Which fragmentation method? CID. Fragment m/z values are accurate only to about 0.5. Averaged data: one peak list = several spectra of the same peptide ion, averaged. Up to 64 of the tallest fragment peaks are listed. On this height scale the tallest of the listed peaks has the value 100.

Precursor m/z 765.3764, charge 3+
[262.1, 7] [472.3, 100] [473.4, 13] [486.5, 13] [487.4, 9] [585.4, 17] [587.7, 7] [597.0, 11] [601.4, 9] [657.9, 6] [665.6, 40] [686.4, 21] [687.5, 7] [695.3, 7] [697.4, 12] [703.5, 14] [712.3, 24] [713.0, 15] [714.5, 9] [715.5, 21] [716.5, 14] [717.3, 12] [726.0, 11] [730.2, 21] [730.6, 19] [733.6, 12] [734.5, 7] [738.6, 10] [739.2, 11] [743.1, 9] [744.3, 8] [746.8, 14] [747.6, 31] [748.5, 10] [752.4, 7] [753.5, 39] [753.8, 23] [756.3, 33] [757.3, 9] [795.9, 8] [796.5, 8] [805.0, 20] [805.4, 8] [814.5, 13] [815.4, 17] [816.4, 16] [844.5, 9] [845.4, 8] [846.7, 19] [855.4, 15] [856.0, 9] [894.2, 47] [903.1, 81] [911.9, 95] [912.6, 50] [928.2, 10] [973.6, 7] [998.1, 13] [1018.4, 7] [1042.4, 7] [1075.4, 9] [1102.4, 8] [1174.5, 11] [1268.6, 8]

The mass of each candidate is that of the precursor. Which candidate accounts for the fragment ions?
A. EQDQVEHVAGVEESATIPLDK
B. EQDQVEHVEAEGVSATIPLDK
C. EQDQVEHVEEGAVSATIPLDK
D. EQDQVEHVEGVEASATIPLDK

Result: A, EQDQVEHVAGVEESATIPLDK. How many b and y ions does each candidate match? 17 for A, 12 for B, 12 for C and 12 for D.

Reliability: secure
Ions assigned: {"472.3": "y4", "911.9": "b17++", "903.1": "b17-H2O++", "665.6": "y13++", "712.3": "b6-NH3", "686.4": "y6", "805.0": "b15++", "585.4": "y5", "855.4": "b16++", "473.4": "y4 13C", "726.0": "b13++", "597.0": "b11++", "601.4": "y11++", "844.5": "y8", "1102.4": "y10", "795.9": "b15-H2O++", "687.5": "y6 13C", "262.1": "y2", "587.7": "b11-H2O++", "973.6": "y9", "1018.4": "b9-H2O"}